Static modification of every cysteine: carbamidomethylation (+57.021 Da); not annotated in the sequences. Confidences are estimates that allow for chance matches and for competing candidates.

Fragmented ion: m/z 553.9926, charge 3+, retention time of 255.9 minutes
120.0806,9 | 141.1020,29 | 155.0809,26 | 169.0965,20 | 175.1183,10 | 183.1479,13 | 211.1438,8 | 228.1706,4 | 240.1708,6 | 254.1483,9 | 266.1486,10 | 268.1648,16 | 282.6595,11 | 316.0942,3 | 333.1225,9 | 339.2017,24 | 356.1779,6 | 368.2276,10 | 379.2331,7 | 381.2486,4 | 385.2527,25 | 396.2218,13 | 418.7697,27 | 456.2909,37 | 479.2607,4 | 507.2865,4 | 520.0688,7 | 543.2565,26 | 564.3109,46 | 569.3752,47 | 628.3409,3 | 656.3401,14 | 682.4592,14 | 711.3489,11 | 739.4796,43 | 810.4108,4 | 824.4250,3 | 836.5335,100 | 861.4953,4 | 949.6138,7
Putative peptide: (+42.01)-AAPLQGMLPGLLAPLR
Probability: 0.99
Modifications: acetylation on the N-terminus; Formula: C76H130N20O19S; Calculated monoisotopic mass: 1658.9542 Da; Matched intensity: 74%; Protein match: Collagen alpha-3(VI) chain (COL6A3, P12111); Protein's organism: Homo sapiens; Measured neutral mass: 1658.956 Da; Stretches of unproven order: A1-M7, P14-L15
Marked peaks:
836.53,y(8)+
569.38,y(5)+
739.48,y(7)+
456.29,y(4)+
141.10,int. AP-CO
418.77,y(8)++
155.08,int. PG
385.25,y(3)+
339.20,int. PLQ
169.10,int. AP
268.16,int. LPG
682.46,y(6)+
396.22,int. PLQG
183.15,int. PL-CO
711.35,b(7)+
368.23,y(3)-NH3+
175.12,y(1)+
254.15,a(3)+
211.14,int. PL
949.61,y(9)+
381.25,int. LPGL
824.43,b(8)+

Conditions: Source species: Homo sapiens. The sample: fraction: 08. Digested with trypsin. Fragmentation method: HCD.